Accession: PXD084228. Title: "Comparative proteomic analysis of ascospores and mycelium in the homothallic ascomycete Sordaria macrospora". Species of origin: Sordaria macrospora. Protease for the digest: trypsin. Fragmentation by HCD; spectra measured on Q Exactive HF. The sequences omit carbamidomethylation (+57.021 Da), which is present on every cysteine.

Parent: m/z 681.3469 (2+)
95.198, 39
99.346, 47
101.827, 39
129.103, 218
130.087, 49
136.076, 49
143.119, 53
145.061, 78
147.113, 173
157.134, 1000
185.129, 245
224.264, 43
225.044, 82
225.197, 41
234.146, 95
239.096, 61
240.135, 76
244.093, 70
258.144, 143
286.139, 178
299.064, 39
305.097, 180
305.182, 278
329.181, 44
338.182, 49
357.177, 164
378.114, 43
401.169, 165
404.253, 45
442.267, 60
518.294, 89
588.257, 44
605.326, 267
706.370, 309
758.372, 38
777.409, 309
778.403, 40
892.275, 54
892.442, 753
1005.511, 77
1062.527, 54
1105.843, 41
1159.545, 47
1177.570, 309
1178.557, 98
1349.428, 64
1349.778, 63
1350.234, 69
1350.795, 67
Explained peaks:
a2 157.134
y9 892.442
y7 706.370
y8 777.409
y12 1177.570
y3 305.182
y6 605.326
b2 185.129
y1-H2O 129.103
int(LDG) 286.139
y1 147.113
int(DGID) 401.169
b4 357.177
int(VAS) 258.144
y2 234.146
y5 518.294
y10 1005.511
int(VAS-H2O) 240.135
y1-NH3 130.087
y12-H2O 1159.545
y4 404.253
a4 329.181
Leading candidate: ALDGIDATSNVASK (confidence 0.90)
PTMs: none
Formula: C56H96N16O23
Theoretical neutral mass: 1360.6834 Da
Matched intensity: 76%
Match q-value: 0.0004
Source protein: LEA domain protein (SMACR_05938, A0A8S8ZK75)
Location: 57-70
Order not shown by the fragments: A1-L2, D3-G4